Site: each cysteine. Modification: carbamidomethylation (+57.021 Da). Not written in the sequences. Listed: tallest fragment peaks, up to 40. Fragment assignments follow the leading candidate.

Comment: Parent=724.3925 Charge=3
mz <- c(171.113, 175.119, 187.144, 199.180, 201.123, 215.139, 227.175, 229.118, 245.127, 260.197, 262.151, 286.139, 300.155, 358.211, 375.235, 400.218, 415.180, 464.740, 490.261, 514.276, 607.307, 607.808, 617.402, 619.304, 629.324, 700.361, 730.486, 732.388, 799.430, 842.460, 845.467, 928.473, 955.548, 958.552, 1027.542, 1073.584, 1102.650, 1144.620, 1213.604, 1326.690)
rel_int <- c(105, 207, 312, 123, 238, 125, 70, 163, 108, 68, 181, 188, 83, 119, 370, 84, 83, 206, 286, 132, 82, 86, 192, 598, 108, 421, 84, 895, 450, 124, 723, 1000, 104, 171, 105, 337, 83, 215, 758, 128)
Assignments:
int(AV): 171.113
y1: 175.119
int(IL-CO): 199.180
int(LS): 201.123
int(IL): 227.175
int(VE): 229.118
y2-NH3: 245.127
y2: 262.151
int(VAD): 286.139
int(AVE): 300.155
y3-NH3: 358.211
y3: 375.235
b7²⁺: 400.218
int(EVAD): 415.180
b8²⁺: 464.740
y4: 490.261
b9²⁺: 514.276
b11²⁺: 607.307
b11²⁺ 13C: 607.808
y5: 619.304
b5: 629.324
b6: 700.361
y6: 732.388
b7: 799.430
y7: 845.467
b8: 928.473
y8: 958.552
b9: 1027.542
y9: 1073.584
y10: 1144.620
b11: 1213.604
b12: 1326.690
Plausible peptides:
* TREELAVEVADILLEDLSR - 99%
Modifications: none
Molecular formula: C93H159N25O34
Intensity explained: 89%
Backbone bonds with an ion: 14 of 18
From protein: Carbon monoxide dehydrogenase (Cthe_2801, A3DJ71)
Organism: Acetivibrio thermocellus
Stretches of unproven order: T1-L5

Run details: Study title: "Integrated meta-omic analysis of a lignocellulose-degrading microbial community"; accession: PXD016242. Sample conditions: organism: SEM1b microbial consortium (Ruminiclostridium thermocellum, Coprothermobacter proteolyticus, Methanothermobacter thermautotrophicus and others); material: cells from culture; medium: spruce cellulose medium; time: 13 h. The peptides come from proteins digested with trypsin. The measurements used Q Exactive as the mass spectrometer and HCD for fragmentation.